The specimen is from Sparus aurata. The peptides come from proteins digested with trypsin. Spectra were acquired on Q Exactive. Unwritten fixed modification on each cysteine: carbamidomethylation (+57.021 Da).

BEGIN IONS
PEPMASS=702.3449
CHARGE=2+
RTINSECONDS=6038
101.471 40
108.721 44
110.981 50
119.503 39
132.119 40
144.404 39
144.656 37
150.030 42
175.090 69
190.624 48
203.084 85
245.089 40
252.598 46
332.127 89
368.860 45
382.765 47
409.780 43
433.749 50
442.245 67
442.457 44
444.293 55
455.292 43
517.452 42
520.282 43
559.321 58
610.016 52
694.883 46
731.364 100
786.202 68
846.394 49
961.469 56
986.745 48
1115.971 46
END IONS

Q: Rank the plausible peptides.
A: AMELLDGDDGVLR (99%)

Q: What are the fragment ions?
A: 444.293 y4, 559.321 y5, 731.364 y7, 846.394 y8, 203.084 b2, 332.127 b3, 175.090 a2